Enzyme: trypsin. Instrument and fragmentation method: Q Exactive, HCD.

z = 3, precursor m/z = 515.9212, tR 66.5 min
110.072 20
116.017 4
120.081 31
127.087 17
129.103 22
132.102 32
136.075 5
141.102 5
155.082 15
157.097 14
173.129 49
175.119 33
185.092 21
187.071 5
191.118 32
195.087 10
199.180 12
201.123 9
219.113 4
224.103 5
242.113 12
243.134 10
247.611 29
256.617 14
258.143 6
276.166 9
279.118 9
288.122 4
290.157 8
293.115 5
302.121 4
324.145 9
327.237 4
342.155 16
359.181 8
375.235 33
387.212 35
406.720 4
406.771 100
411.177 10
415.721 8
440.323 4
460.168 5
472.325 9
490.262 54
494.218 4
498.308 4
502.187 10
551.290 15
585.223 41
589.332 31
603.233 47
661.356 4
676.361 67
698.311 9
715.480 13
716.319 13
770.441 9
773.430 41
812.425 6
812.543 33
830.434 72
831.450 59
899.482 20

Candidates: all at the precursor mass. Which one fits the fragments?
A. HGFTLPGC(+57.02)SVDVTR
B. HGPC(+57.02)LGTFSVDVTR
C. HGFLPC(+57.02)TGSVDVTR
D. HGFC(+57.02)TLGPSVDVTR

Selected: D, HGFC(+57.02)TLGPSVDVTR. Matched ions (b and y): 8 for A, 7 for B, 8 for C and 15 for D.

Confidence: almost certain, 99%
Peak annotations: 110.072 is Imm-H; 120.081 is Imm-F; 127.087 is GP-CO internal; 155.082 is GP internal; 157.097 is PS-CO internal; 173.129 is VT-CO internal; 175.119 is y1+; 185.092 is PS internal; 195.087 is b2+; 201.123 is VT internal; 224.103 is GPS-H2O internal; 242.113 is GPS internal; 276.166 is y2+; 293.115 is b5-H2O++; 302.121 is b5++; 324.145 is b3-H2O+; 342.155 is b3+; 375.235 is y3+; 387.212 is y7++; 406.720 is y8-H2O++; 415.721 is y8++; 490.262 is y4+; 502.187 is b4+; 585.223 is b5-H2O+; 589.332 is y5+; 603.233 is b5+; 676.361 is y6+; 698.311 is b6-H2O+; 716.319 is b6+; 812.425 is y8-H2O+; 830.434 is y8+